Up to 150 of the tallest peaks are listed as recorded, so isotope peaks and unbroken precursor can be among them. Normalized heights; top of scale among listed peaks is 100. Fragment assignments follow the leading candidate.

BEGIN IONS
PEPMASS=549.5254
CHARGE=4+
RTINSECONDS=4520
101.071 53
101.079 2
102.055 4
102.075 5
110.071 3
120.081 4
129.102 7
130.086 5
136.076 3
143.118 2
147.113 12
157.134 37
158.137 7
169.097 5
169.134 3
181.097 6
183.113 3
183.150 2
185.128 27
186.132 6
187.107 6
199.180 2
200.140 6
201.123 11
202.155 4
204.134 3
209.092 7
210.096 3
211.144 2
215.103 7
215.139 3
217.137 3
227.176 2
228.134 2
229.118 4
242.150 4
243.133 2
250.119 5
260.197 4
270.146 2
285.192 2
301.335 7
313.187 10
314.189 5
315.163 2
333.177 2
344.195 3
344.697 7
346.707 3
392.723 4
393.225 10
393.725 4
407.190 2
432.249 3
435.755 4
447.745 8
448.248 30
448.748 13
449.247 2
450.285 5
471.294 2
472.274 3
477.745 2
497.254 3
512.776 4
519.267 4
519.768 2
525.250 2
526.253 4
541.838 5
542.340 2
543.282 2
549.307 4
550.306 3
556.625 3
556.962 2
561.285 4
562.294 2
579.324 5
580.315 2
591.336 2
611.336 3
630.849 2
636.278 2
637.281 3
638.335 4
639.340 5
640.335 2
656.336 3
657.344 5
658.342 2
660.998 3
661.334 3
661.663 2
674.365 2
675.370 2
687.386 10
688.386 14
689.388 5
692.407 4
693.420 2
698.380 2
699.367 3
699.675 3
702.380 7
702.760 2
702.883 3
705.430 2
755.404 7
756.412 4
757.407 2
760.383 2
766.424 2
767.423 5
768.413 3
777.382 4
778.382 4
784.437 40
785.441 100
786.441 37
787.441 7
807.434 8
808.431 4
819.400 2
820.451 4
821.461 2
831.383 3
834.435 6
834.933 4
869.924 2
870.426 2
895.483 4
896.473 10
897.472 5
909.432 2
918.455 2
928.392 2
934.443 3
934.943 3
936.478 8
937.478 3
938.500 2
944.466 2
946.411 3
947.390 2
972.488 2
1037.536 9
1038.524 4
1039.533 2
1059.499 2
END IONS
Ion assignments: 147.113: y1 +K | 450.285: y3 +FR | 579.324: y4 +E | 692.407: y5 +L | 346.707: y5++ | 807.434: y6 +D | 936.478: y7 +E | 1037.536: y8 +T | 519.267: y8++ | 869.924: y14++ | 934.443: y15++ +E | 660.998: y16+++ +L | 215.103: b2 +VD | 129.102: y1-H2O | 130.086: y1-NH3 | 918.455: y7-H2O | 187.107: a2 | 101.071: Q immonium | 102.055: E immonium | 120.081: F immonium | 102.075: Q immonium M+1 | 519.768: y8++ M+1 | 661.334: y16+++ M+1 | 661.663: y16+++ M+2 | 808.431: y6 M+1 | 870.426: y14++ M+1 | 934.943: y15++ M+1 | 937.478: y7 M+1
Proposed peptide: VDLENRCQSLTEDLEFRK
ID confidence: highly likely, 90%
PTMs: none
Elemental formula: C92H151N27O33S
Bond coverage: 10 of 17
Protein: Lamin-B1 (Lmnb1, P14733)
Residues: 193-210
Protein's organism: Mus musculus

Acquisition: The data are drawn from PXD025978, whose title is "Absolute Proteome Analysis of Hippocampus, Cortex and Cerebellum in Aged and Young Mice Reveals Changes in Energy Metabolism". The sample was prepared from Mus musculus. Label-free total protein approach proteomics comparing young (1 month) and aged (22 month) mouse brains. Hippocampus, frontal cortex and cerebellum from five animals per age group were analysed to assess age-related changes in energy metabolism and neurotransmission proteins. Sample conditions: strain: C57BL/10J; extract: SDS lysate, MED FASP LysC and trypsin digest. Protease: trypsin. For these measurements the instrument was Q Exactive HF and fragmentation was done by HCD.